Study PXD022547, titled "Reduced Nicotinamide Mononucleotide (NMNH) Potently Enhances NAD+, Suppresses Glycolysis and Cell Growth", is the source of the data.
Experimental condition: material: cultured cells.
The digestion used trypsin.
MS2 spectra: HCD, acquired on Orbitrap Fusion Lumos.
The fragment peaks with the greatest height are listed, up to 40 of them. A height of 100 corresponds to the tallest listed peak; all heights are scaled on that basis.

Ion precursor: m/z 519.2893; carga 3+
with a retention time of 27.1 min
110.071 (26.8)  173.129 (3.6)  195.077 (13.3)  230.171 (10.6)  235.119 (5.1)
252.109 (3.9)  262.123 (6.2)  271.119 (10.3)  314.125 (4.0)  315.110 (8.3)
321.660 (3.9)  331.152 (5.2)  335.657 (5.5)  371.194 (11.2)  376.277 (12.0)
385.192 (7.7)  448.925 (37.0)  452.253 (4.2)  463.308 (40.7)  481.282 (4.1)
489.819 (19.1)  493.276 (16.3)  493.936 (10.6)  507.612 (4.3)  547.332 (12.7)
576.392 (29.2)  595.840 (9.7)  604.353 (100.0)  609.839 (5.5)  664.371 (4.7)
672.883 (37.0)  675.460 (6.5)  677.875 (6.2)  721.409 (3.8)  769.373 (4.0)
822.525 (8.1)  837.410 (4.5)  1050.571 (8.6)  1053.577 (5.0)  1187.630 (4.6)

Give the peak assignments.
y1 +K[TMT6plex] (376.277), y2 +S (463.308), y3 +L (576.392), y4 +V (675.460), y5 +F (822.525), y6(2+) +R (489.819), y7(2+) +D (547.332), y8(2+) +N (604.353), y9(2+) +H (672.883), y9(3+) (448.925), y10(2+) +P (721.409), y8-NH3(2+) (595.840), y9-NH3(2+) (664.371), b2-NH3 (195.077), b3-H2O (331.152), internal-PH (235.119), internal-HN (252.109), H immonium (110.071), cleaved tag (230.171)

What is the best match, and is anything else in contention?
NPHNDRFVLSK[TMT6plex]
How sure: near certain, 99%